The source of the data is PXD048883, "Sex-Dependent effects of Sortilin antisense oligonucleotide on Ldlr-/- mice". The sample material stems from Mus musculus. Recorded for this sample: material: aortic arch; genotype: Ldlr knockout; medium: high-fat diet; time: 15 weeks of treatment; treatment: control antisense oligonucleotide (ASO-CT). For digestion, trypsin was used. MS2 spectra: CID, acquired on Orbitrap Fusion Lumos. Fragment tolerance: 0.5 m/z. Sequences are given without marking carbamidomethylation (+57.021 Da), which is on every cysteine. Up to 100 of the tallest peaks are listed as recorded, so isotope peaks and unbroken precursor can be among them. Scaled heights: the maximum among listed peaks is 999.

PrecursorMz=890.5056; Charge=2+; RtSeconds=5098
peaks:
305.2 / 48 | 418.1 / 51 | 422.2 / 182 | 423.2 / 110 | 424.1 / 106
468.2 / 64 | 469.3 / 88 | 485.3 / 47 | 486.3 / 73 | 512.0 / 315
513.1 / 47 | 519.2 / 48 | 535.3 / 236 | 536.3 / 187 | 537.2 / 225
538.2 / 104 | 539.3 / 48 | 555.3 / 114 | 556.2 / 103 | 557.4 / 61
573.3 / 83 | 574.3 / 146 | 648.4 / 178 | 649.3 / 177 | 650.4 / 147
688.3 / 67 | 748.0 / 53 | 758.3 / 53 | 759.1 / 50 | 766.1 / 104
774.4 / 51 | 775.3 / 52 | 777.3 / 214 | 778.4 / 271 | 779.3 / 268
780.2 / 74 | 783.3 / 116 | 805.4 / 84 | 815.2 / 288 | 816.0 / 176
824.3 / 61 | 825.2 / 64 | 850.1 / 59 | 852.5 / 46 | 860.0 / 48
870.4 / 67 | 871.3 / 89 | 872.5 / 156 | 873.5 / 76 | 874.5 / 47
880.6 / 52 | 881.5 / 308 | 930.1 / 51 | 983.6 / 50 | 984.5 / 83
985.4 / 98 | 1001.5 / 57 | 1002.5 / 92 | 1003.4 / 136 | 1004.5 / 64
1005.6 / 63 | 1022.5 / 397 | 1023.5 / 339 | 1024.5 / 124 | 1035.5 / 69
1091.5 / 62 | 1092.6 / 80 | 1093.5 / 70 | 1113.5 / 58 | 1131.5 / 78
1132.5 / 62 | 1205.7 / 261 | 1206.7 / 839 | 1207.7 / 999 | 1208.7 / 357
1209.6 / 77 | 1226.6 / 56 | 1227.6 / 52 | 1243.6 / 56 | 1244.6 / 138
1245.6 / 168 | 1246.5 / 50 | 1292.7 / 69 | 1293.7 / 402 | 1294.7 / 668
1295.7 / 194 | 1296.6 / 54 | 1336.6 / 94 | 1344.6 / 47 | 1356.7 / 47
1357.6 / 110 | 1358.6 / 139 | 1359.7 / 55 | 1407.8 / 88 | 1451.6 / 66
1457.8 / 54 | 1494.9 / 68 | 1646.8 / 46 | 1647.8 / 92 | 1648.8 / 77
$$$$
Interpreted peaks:
* 418.1 = b5-H2O
* 422.2 = y3-NH3
* 519.2 = y4-NH3
* 535.3 = b6
* 536.3 = y4
* 648.4 = b7
* 649.3 = y5
* 777.3 = y6 or b8
* 872.5 = b9-H2O or y7-H2O
* 881.5 = precursor-H2O++
* 1003.4 = y8 or b10
* 1113.5 = b11-H2O
* 1131.5 = b11
* 1132.5 = b11 isotope
* 1245.6 = y10
* 1246.5 = y10 isotope
Likeliest peptide: GAHAVVLELLQIPYEK
Reliability: 99%
Monoisotopic mass: 1778.9931 Da
Precursor mass error: +2.0 ppm
From protein: Inositol 1,4,5-trisphosphate-gated calcium channel ITPR1 (Itpr1, P11881)
Precursor neutral mass: 1778.997 Da